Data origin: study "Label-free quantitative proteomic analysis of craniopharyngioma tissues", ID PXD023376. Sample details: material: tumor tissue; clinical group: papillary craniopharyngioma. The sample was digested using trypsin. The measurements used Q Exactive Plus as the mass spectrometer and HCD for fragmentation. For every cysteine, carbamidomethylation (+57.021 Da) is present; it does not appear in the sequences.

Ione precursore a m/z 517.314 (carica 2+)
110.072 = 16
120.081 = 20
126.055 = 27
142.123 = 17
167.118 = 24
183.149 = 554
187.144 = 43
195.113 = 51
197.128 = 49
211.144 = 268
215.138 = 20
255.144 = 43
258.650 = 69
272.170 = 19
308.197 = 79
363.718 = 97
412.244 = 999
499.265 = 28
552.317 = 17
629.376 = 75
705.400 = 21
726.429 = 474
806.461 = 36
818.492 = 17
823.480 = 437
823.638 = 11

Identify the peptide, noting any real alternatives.
PLPPIPFPR - 0.99

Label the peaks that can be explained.
y7^2 412.24, a2 183.15, y6 726.43, y7 823.48, b2 211.14, y6^2 363.72, b3 308.20, y5 629.38, y4^2 258.65, int(PP) 195.11, y2-17 255.14, y7-17 806.46, y4-17 499.27, int(PP-28) 167.12, imm F 120.08, y2 272.17, int(PPIPF) 552.32

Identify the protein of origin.
Follicular dendritic cell secreted peptide (FDCSP, Q8NFU4), residues 52 to 60.